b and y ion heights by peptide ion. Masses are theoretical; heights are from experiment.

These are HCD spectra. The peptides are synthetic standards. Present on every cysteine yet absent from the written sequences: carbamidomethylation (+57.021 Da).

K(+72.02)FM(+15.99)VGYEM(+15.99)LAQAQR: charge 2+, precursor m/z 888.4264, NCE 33
[175.119 100.0] <y1+>;
[303.178 22.3] <y2+>;
[348.192 78.3] <b2+>;
[374.215 22.5] <y3+>;
[495.227 78.4] <b3+>;
[502.273 20.3] <y4+>;
[573.310 22.1] <y5+>;
[602.275 11.0] <b9++>;
[686.394 17.0] <y6+>;
[833.430 27.8] <y7+>;
[962.472 15.1] <y8+>;
[1125.536 25.1] <y9+>;
[1182.557 57.9] <y10+>;
[1281.626 24.1] <y11+>

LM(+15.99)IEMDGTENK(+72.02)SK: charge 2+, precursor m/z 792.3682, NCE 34
[147.113 43.0] <y1+>;
[234.145 21.0] <y2+>;
[261.127 100.0] <b2+>;
[374.211 24.0] <b3+>;
[434.261 18.3] <y3+>;
[503.253 14.2] <b4+>;
[662.308 21.8] <y11++>;
[677.346 15.4] <y5+>;
[835.416 63.0] <y7+>;
[950.443 78.2] <y8+>;
[1081.483 62.6] <y9+>;
[1210.526 29.5] <y10+>;
[1323.610 52.7] <y11+>

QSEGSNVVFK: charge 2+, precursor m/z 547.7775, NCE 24
[147.113 35.0] <y1+>;
[216.098 17.0] <b2+>;
[294.181 81.0] <y2+>;
[345.140 6.0] <b3+>;
[375.711 1.0] <y7++>;
[393.250 50.0] <y3+>;
[440.232 9.0] <y8++>;
[483.748 2.0] <y9++>;
[492.318 14.0] <y4+>;
[606.361 29.0] <y5+>;
[693.393 33.0] <y6+>;
[750.414 100.0] <y7+>;
[801.374 2.0] <b8+>;
[879.457 49.0] <y8+>;
[948.442 4.0] <b9+>;
[966.489 23.0] <y9+>

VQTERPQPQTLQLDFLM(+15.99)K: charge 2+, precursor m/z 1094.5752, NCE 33
[147.113 24.4] <y1+>;
[228.134 33.4] <b2+>;
[294.148 74.3] <y2+>;
[407.232 25.2] <y3+>;
[532.778 11.0] <b9++>;
[554.301 23.8] <y4+>;
[583.302 15.8] <b10++>;
[614.326 35.2] <b5+>;
[639.844 14.6] <b11++>;
[669.328 13.5] <y5+>;
[703.873 23.8] <b12++>;
[760.415 10.0] <b13++>;
[782.412 7.5] <y6+>;
[817.928 19.7] <b14++>;
[839.437 74.9] <b7+>;
[1021.522 7.5] <b17++>;
[1064.548 35.9] <b9+>;
[1165.596 32.6] <b10+>;
[1252.661 7.5] <y10+>;
[1278.680 56.4] <b11+>;
[1406.739 28.6] <b12+>;
[1519.823 16.5] <b13+>;
[1634.850 100.0] <b14+>;
[1781.918 15.1] <b15+>;
[1895.002 16.8] <b16+>

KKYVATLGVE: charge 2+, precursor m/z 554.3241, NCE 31
[148.060 100.0] <y1+>;
[247.129 32.0] <y2+>;
[257.197 9.0] <b2+>;
[304.150 17.0] <y3+>;
[420.261 8.0] <b3+>;
[431.263 24.0] <b8++>;
[480.797 23.0] <b9++>;
[518.282 4.0] <y5+>;
[519.329 19.0] <b4+>;
[589.319 4.0] <y6+>;
[590.366 15.0] <b5+>;
[691.414 16.0] <b6+>;
[804.498 31.0] <b7+>;
[861.519 82.0] <b8+>;
[960.588 40.0] <b9+>;
[979.546 4.0] <y9+>

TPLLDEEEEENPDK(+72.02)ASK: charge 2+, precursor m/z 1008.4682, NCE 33
[147.113 19.2] <y1+>;
[199.108 52.5] <b2+>;
[234.145 34.2] <y2+>;
[305.182 26.6] <y3+>;
[312.192 97.5] <b3+>;
[425.276 34.9] <b4+>;
[505.298 38.6] <y4+>;
[540.303 42.3] <b5+>;
[669.345 27.4] <b6+>;
[717.378 100.0] <y6+>;
[798.388 11.9] <b7+>;
[831.421 46.8] <y7+>;
[909.418 12.9] <y15++>;
[957.944 17.1] <y16++>;
[960.463 15.1] <y8+>;
[1089.506 39.7] <y9+>;
[1218.548 37.2] <y10+>;
[1299.559 15.8] <b11+>;
[1347.591 28.7] <y11+>;
[1476.634 27.2] <y12+>;
[1591.661 56.6] <y13+>;
[1704.745 31.9] <y14+>;
[1817.829 13.6] <y15+>

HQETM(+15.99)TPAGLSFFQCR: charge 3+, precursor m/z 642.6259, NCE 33
[175.119 100.0] <y1+>;
[248.611 8.7] <b4++>;
[266.125 28.5] <b2+>;
[322.129 15.3] <b5++>;
[372.653 19.4] <b6++>;
[395.167 13.0] <b3+>;
[496.215 18.6] <b4+>;
[591.790 34.5] <y10++>;
[643.250 33.9] <b5+>;
[744.298 70.6] <b6+>;
[912.388 16.1] <b8+>;
[969.409 62.5] <b9+>;
[1014.483 87.5] <y8+>

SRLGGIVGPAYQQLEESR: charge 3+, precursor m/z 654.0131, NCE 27
[175.119 6.0] <y1+>;
[244.140 2.0] <b2+>;
[262.151 23.0] <y2+>;
[292.679 1.0] <b6++>;
[317.164 2.0] <y5++>;
[342.214 2.0] <b7++>;
[357.224 3.0] <b3+>;
[370.724 12.0] <b8++>;
[381.193 3.0] <y6++>;
[391.194 25.0] <y3+>;
[414.246 2.0] <b4+>;
[419.251 18.0] <b9++>;
[445.222 8.0] <y7++>;
[454.769 21.0] <b10++>;
[471.267 4.0] <b5+>;
[520.236 61.0] <y4+>;
[526.754 18.0] <y8++>;
[536.301 14.0] <b11++>;
[584.352 50.0] <b6+>;
[600.330 15.0] <b12++>;
[610.799 56.0] <y10++>;
[633.320 78.0] <y5+>;
[639.310 42.0] <y11++>;
[664.359 22.0] <b13++>;
[683.420 81.0] <b7+>;
[688.844 5.0] <y12++>;
[720.902 8.0] <b14++>;
[740.441 100.0] <b8+>;
[761.379 91.0] <y6+>;
[785.423 2.0] <b15++>;
[849.944 2.0] <b16++>;
[889.437 74.0] <y7+>;
[908.531 96.0] <b10+>;
[1052.501 51.0] <y8+>;
[1071.595 31.0] <b11+>;
[1123.538 18.0] <y9+>;
[1199.653 13.0] <b12+>;
[1220.591 13.0] <y10+>;
[1277.612 13.0] <y11+>;
[1327.712 4.0] <b13+>